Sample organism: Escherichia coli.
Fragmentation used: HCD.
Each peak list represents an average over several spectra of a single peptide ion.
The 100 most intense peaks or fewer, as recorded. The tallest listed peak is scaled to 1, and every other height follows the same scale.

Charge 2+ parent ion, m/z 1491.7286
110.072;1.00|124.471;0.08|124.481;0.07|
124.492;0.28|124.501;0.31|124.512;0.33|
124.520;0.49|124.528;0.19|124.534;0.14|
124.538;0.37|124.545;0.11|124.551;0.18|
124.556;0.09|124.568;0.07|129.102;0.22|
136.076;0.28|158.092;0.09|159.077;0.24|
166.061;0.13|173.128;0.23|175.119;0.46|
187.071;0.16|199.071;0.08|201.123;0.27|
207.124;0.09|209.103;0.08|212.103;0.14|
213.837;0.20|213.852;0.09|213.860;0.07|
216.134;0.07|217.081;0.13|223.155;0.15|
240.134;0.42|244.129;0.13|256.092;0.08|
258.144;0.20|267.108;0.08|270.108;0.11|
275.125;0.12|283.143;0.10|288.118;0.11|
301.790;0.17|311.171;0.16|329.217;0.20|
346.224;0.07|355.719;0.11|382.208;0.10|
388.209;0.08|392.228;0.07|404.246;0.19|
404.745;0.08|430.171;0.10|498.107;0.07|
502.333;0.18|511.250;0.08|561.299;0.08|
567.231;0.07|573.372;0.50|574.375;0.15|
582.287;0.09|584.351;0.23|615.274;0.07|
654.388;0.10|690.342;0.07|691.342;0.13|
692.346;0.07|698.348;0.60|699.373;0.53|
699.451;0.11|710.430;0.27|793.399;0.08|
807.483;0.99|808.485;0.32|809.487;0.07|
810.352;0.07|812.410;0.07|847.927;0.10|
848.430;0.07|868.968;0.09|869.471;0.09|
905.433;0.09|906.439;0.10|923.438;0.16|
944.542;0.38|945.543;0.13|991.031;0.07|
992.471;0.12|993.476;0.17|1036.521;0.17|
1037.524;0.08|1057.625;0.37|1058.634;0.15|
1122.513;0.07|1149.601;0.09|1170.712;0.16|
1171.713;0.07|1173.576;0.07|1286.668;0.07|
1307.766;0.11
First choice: QTRT(+79.97)DKLSGVY(+79.97)EHHILHPHALLTR
Estimated confidence: 25%
Close rivals: QT(+79.97)RTDKLS(+79.97)GVYEHHILHPHALLTR (25%); QT(+79.97)RTDKLSGVY(+79.97)EHHILHPHALLTR (25%); QTRT(+79.97)DKLS(+79.97)GVYEHHILHPHALLTR (25%)
Fragment assignments for the leading candidate: 110.072 -> imm H, 807.483 -> y7, 573.372 -> y5, 175.119 -> y1, 240.134 -> LSG-H2O internal, 944.542 -> y8, 1057.625 -> y9, 808.485 -> y7 iso1, 136.076 -> imm Y, 710.430 -> y6, 329.217 -> KLS internal, 258.144 -> LSG internal, 502.333 -> y4, 923.438 -> b7, 1170.712 -> y10, 574.375 -> y5 iso1, 1058.634 -> y9 iso1, 212.103 -> b2-H2O, 244.129 -> SGV internal, 945.543 -> y8 iso1, 1307.766 -> y11, 158.092 -> y1-NH3, 388.209 -> HHI internal, 1171.713 -> y10 iso1, 810.352 -> b6, 567.231 -> b4, 809.487 -> y7 iso2